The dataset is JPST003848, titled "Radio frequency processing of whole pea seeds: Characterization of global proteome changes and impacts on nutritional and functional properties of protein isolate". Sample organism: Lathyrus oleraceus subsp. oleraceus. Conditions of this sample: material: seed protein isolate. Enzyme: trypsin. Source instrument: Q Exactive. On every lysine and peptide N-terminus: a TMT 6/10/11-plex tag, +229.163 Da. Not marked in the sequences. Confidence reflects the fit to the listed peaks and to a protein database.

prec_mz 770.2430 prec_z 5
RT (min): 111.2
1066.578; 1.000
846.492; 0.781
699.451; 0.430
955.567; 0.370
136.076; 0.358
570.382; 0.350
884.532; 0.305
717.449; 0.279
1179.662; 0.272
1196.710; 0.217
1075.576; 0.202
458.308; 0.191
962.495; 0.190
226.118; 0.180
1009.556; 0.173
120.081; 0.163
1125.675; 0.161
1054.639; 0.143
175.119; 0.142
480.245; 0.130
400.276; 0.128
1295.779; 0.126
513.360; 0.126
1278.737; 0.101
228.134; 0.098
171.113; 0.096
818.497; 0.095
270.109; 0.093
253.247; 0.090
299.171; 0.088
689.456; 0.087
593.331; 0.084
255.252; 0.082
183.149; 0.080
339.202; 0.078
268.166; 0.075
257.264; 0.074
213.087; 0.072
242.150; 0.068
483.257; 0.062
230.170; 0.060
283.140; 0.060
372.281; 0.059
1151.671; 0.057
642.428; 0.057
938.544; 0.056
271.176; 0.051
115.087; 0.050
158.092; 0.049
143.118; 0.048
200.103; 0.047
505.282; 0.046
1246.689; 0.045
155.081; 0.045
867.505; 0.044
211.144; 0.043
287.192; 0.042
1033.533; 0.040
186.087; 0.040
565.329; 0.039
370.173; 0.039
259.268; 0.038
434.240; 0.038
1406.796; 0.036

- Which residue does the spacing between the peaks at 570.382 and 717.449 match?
  The interval measures 147.067 and matches phenylalanine (F), residue mass 147.068.

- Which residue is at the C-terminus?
  Arginine [R].

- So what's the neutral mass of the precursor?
  3846.179 Da = 5 × (m/z − 1.00728).

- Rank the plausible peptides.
  1. GILGFEYGIVQAPLGPDISGPQLVAAVANAGALGLLR	almost certain

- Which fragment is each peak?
  120.08: imm(F) | 136.08: imm(Y) | 143.12: int. LG-28 | 155.08: int. GP | 158.09: y(1)-17 | 171.11: int. LG | 175.12: y(1) | 183.15: int. PL-28 | 186.09: int. AN | 200.10: int. QA | 211.14: int. PL | 213.09: int. PD | 226.12: int. PQ | 228.13: int. VQ | 230.17: cleaved tag | 242.15: int. QL | 268.17: int. PLG | 270.11: int. GPD | 271.18: y(2)-17 | 283.14: int. GPQ | 287.19: b(1) | 299.17: int. VQA | 339.20: int. PQL | 370.17: int. SGPQ | 372.28: a(2) | 400.28: b(2) | 458.31: y(4) | 480.25: int. PLGPD | 513.36: b(3) | 570.38: b(4) | 593.33: int. PLGPDI | 642.43: y(6) | 689.46: a(5) | 699.45: y(7) | 717.45: b(5) | 818.50: a(6) | 846.49: b(6) | 867.51: y(9)-17 | 884.53: y(9) | 938.54: y(10)-17 | 955.57: y(10) | 1009.56: b(7) | 1054.64: y(11) | 1066.58: b(8) | 1125.68: y(12) | 1151.67: a(9) | 1179.66: b(9) | 1196.71: y(13) | 1278.74: b(10) | 1295.78: y(14) | 1406.80: b(11)